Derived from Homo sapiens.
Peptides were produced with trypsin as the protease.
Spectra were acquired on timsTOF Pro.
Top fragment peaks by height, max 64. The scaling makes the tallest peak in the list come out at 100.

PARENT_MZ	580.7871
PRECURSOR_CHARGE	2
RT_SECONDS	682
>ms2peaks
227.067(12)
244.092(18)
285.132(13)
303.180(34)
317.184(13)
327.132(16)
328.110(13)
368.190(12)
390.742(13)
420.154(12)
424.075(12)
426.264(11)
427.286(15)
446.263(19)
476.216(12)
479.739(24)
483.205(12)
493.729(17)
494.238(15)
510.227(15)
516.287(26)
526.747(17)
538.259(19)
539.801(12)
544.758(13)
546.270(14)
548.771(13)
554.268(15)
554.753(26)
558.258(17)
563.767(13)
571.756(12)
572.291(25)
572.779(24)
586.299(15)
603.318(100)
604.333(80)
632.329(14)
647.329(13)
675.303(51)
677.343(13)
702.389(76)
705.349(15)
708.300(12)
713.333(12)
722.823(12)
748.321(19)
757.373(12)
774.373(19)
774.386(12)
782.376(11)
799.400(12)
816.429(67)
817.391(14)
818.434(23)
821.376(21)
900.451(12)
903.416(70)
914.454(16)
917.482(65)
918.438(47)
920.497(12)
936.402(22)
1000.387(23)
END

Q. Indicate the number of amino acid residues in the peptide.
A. 11 amino acid residues.

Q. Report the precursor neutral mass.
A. 1159.560 Da, the result of (m/z minus 1.00728) times 2.

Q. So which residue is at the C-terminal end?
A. Arginine (R)

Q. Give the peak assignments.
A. 227.067 -> b2-NH3, 244.092 -> b2, 303.180 -> y2, 327.132 -> b3-H2O, 328.110 -> b3-NH3, 516.287 -> y5, 558.258 -> b5, 586.299 -> y6-NH3, 603.318 -> y6, 702.389 -> y7, 799.400 -> y8-NH3, 816.429 -> y8, 900.451 -> y9-NH3, 917.482 -> y9

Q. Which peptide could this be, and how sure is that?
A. DQTNVSAAAQR (0.99)